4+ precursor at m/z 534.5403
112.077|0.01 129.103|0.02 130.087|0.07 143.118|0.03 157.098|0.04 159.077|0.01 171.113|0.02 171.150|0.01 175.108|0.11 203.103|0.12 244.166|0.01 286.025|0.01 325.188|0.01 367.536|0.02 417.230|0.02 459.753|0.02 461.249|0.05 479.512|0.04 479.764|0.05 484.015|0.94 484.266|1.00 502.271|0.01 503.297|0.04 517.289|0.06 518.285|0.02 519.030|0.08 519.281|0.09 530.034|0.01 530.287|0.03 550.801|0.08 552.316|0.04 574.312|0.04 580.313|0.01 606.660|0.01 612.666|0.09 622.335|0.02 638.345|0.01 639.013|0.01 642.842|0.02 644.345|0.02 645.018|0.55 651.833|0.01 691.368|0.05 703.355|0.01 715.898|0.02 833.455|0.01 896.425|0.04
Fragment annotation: 503.297 y(5) | 502.271 y(10)++ | 550.801 y(11)++ | 367.536 y(11)+++ | 642.842 y(13)++ | 691.368 y(14)++ | 461.249 y(14)+++ | 580.313 y(17)+++ | 612.666 y(18)+++ | 459.753 y(18)++++ | 645.018 y(19)+++ | 484.015 y(19)++++ | 203.103 b(2) | 518.285 b(10)++ | 833.455 b(8)-H2O | 417.230 b(8)-H2O++ | 175.108 a(2) | 530.034 parent-H2O++++ | 530.287 parent-NH3++++ | 552.316 int. PPTQK | 484.266 y(19)++++ iso1
First choice: TTPPTQKPPSPPMSGKGTLGR
ID confidence: good
Formula: C92H155N27O29S
Precursor error: +5.4 ppm
Intensity explained: 81%

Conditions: Taxonomy: Homo sapiens. enzyme=trypsin. Fragmentation = HCD.